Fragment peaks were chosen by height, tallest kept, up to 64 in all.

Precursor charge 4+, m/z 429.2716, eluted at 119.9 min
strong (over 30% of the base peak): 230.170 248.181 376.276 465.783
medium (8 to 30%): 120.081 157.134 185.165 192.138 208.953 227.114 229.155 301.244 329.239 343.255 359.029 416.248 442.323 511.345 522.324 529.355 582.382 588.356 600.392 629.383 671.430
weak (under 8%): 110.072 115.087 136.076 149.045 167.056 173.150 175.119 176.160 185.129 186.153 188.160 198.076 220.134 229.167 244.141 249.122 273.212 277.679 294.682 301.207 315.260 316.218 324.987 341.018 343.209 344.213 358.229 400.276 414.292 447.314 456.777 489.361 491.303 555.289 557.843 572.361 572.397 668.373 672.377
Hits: {"[+229.1629]-VLSAALVSRPDK[+229.1629]": 0.99}
Elemental formula: C71[13C]8H138N18[15N]2O21
Calculated mass: 1713.0554 Da
Explained intensity: 59%
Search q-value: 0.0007
Precursor neutral mass: 1713.057 Da
Residues whose order the peaks leave open: S8-R9
Peak labels: 376.28 [y1 +K[+229.1629]]; 491.30 [y2 +D]; 588.36 [y3 +P]; 294.68 [y3^2]; 416.25 [y5^2 +SR]; 465.78 [y6^2 +V]; 522.32 [y7^2 +L]; 557.84 [y8^2 +A]; 329.24 [b1 +[+229.1629]-V]; 442.32 [b2 +L]; 529.36 [b3 +S]; 600.39 [b4 +A]; 671.43 [b5 +A]; 456.78 [y6-18^2]; 511.35 [b3-18]; 582.38 [b4-18]; 301.24 [a1]; 572.40 [a4]; 157.13 [int(AL-28)]; 185.13 [int(AL)]; 244.14 [int(SR)]; 343.21 [int(VSR)]; 230.17 [whole tag]

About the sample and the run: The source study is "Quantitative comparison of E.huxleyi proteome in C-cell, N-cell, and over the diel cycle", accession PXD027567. Sample organism: Emiliania huxleyi. Proteins were subjected to digestion with trypsin. Peptides were fragmented with HCD and the spectra were recorded on Q Exactive HF.